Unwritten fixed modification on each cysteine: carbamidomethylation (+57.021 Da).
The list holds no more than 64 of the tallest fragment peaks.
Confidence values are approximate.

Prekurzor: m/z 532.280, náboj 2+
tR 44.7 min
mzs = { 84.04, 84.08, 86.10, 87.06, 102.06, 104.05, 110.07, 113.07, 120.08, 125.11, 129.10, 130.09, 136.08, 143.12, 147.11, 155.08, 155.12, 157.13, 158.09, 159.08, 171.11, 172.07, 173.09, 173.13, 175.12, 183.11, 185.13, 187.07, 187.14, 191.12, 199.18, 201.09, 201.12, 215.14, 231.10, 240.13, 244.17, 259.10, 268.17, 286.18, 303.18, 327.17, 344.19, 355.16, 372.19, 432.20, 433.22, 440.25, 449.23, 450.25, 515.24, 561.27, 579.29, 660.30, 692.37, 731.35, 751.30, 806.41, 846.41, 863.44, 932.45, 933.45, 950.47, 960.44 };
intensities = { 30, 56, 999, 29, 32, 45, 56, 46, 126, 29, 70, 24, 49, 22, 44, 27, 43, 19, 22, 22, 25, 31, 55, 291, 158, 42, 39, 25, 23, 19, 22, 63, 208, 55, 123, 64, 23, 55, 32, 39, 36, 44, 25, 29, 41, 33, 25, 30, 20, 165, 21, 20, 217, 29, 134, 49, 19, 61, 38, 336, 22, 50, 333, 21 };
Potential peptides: {"LSGNLEFQR": "99%"}
Modified residues: none; Monoisotopic mass: 1062.5458 Da; Cleavages seen: 8 of 8
What each peak is: 175.12 -> y1, 303.18 -> y2, 450.25 -> y3, 579.29 -> y4, 692.37 -> y5, 806.41 -> y6, 863.44 -> y7, 950.47 -> y8, 201.12 -> b2, 372.19 -> b4, 158.09 -> y1-NH3, 433.22 -> y3-NH3, 561.27 -> y4-H2O, 846.41 -> y7-NH3, 932.45 -> y8-H2O, 933.45 -> y8-NH3, 183.11 -> b2-H2O, 240.13 -> b3-H2O, 355.16 -> b4-NH3, 173.13 -> a2, 344.19 -> a4, 172.07 -> internal GN, 259.10 -> internal SGN, 84.04 -> imm(E-H2O), 86.10 -> imm(L/I), 87.06 -> imm(N), 102.06 -> imm(E), 120.08 -> imm(F)

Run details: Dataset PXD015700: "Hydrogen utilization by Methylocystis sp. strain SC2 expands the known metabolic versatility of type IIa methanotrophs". Source species: Methylocystis hydrogenophila. Sample details: strain: SC2; material: cells. Peptides were produced with trypsin as the protease. The mass spectrometer used for acquisition was Q Exactive.